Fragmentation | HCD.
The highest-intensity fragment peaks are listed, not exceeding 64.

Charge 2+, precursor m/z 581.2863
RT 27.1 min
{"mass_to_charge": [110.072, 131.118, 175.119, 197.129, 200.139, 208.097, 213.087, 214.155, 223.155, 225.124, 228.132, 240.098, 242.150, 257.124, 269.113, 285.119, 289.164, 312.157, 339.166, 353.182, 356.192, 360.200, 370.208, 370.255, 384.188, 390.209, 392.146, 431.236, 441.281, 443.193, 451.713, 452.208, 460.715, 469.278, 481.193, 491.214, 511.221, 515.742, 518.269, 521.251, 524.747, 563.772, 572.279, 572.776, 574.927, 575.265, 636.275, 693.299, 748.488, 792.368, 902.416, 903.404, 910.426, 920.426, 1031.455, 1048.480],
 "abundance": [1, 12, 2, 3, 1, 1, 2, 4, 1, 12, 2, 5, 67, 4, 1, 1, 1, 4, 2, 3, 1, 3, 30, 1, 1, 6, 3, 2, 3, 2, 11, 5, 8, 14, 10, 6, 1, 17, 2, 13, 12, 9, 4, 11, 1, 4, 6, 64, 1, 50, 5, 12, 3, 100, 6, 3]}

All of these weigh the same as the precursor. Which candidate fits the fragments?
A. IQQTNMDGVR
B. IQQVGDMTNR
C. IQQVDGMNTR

B; IQQVGDMTNR. Matches (b and y ions) = 8 for A, 14 for B and 12 for C.

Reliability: near certain
Peak annotations:
y1	175.119
int(QV-CO)	200.139
a2	214.155
b2-NH3	225.124
int(QV)	228.132
b2	242.150
int(QQ)	257.124
y2	289.164
b3-NH3	353.182
int(QQV)	356.192
b3	370.208
y3	390.209
a4	441.281
y8-H2O^2	451.713
y8-NH3^2	452.208
y8^2	460.715
b4	469.278
y9-H2O^2	515.742
y4	521.251
y9^2	524.747
p-H2O^2	572.279
p-NH3^2	572.776
y5	636.275
y6	693.299
y7	792.368
y8-H2O	902.416
y8-NH3	903.404
y8	920.426
y9-NH3	1031.455
y9	1048.480